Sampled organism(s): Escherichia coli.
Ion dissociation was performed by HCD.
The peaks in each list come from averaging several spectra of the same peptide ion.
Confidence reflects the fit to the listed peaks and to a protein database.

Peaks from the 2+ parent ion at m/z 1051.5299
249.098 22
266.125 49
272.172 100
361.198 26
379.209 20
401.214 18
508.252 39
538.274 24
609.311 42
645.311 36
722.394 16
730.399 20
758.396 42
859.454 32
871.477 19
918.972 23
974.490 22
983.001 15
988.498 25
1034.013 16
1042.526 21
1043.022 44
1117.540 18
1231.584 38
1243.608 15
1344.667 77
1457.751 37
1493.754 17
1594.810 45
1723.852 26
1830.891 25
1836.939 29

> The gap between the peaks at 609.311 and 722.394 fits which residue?
The residue mass of leucine or isoleucine (L/I) is 113.084, which matches the gap of 113.083.

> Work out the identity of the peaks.
249.098 b_2-17 | 266.125 b_2 | 272.172 y_2 | 361.198 b_3-18 | 379.209 b_3 | 401.214 y_3 | 508.252 b_4 | 538.274 y_4 | 609.311 y_5 | 645.311 b_5 | 722.394 y_6 | 730.399 a_6 | 758.396 b_6 | 859.454 y_7 | 871.477 b_7 | 918.972 y_15(2+) | 974.490 y_16-17(2+) | 983.001 y_16(2+) | 988.498 y_8 | 1042.526 prec-18(2+) | 1043.022 prec-17(2+) | 1117.540 y_9 | 1231.584 y_10 | 1243.608 b_10 | 1344.667 y_11 | 1457.751 y_12 | 1493.754 b_12 | 1594.810 y_13 | 1723.852 y_14 | 1830.891 b_15 | 1836.939 y_15

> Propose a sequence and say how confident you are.
1) HQLEHILNEEHIAHEPR | confident, 99%

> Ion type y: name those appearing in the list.
y2, y3, y4, y5, y6, y7, y8, y9, y10, y11, y12, y13, y14, y15 and y16.

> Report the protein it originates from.
DNA polymerase III subunit tau (dnaX, P06710), residues 185 to 201.